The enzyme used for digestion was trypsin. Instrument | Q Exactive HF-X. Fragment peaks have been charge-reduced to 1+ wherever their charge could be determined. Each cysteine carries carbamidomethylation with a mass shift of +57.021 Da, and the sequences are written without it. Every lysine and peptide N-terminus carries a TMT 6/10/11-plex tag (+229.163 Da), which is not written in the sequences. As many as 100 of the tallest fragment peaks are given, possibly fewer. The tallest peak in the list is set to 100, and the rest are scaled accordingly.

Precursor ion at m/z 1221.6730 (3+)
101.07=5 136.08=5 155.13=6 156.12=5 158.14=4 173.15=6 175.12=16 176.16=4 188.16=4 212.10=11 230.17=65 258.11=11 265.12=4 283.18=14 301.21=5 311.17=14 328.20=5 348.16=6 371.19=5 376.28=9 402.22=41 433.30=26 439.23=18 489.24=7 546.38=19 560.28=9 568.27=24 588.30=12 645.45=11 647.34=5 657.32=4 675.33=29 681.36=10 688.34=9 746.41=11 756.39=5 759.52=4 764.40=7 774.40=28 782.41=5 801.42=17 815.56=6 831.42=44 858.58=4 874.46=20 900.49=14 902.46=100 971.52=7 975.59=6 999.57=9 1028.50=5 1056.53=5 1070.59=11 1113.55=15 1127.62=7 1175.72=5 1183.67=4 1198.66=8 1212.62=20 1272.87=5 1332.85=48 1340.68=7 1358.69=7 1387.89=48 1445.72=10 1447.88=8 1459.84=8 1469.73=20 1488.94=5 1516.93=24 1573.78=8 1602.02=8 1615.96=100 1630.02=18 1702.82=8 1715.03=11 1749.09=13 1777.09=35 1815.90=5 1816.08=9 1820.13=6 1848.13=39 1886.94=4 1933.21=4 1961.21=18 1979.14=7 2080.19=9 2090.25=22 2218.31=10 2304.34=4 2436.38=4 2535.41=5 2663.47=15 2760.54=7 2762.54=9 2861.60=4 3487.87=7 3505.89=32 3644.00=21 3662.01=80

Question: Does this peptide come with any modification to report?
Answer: No, none.

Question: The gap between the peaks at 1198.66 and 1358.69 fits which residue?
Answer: The gap amounts to 160.03; the matching residue is cysteine (C) with carbamidomethylation at residue mass 160.03.

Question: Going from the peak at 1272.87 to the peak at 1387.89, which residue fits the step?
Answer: The gap amounts to 115.02; the matching residue is aspartate (D) at residue mass 115.03.

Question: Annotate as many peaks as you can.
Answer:
175.12	y1
489.24	y4
560.28	y5
688.34	y6
801.42	y7
900.49	y8
999.57	y9
1127.62	y10
1198.66	y11
1358.69	y12
1445.72	y13
1573.78	y14
1702.82	y15
1815.90	y16
1886.94	y17
301.21	b1
759.52	b3
858.58	b4
1272.87	b6
1387.89	b7
1516.93	b8
1630.02	b9
1777.09	b10
1848.13	b11
1961.21	b12
2090.25	b13
2218.31	b14
1340.68	y12-18
1488.94	a8
1602.02	a9
1749.09	a10
1820.13	a11
1933.21	a12
371.19	internal LEQ
101.07	imm. Q
230.17	tag ion

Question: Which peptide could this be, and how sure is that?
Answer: ATKVGKDELFALEQSCAQVVLQAANER - secure
Likely interfering peptide: GDWSVGAPGGVQEITYTVPADKCGLVIGK (3+, m/z 1221.33): y1 376.28, b2 402.22, y2 433.30, y3 546.38, b3 588.30, y4 645.45, b4 675.33, b5 774.40, y6 815.56, b6 831.42, b7 902.46, y7 975.59, b9 1056.53, b10 1113.55, b11 1212.62, y8 1332.85, y9 1447.88, b13 1469.73, y11 1615.96, y12 1715.03, y13 1816.08, y14 1979.14, y15 2080.19, y22 2760.54